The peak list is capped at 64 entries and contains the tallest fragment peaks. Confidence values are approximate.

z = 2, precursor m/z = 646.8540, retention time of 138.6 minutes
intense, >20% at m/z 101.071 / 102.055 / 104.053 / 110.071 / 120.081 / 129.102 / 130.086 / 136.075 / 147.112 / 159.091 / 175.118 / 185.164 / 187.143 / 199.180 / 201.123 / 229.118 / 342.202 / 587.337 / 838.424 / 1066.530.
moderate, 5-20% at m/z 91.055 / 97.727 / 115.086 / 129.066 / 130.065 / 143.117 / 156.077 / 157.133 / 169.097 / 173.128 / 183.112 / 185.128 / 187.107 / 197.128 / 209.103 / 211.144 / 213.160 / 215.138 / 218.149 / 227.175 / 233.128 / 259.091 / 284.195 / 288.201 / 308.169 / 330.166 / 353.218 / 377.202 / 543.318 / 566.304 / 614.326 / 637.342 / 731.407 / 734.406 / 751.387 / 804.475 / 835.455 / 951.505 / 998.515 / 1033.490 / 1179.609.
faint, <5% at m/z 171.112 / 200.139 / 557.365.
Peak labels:
* 120.081 = imm. F
* 1066.530 = y9
* 199.180 = a2
* 838.424 = y7
* 175.118 = y1
* 104.053 = imm. M
* 342.202 = b3
* 227.175 = b2
* 951.505 = y8
* 751.387 = y6
* 637.342 = y5
* 566.304 = y4
* 1179.609 = y10
Peptide call: ILDLSNAFLMR - 99%
Mods: none; Chemical formula: C58H97N15O16S; Precursor mass error: -1.9 ppm; Explained intensity: 31%; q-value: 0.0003; From protein: Mitochondrial intermediate peptidase (Mipep, A6H611); Location: 210-220; Organism: Mus musculus; Precursor neutral mass: 1291.693 Da; Order taken from the database: F8-M10

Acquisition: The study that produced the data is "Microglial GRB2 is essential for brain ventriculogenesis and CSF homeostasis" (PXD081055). The material is from Mus musculus. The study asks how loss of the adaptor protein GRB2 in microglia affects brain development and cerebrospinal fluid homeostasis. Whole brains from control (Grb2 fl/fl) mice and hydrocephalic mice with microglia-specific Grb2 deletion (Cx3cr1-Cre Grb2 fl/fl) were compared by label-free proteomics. Sample conditions: material: whole brain; genotype: microglia-specific Grb2 knockout (Cx3cr1-Cre Grb2 fl/fl); health: hydrocephalus. Enzyme used for proteolysis: trypsin. Instrument: Q Exactive Plus (fragmentation by HCD).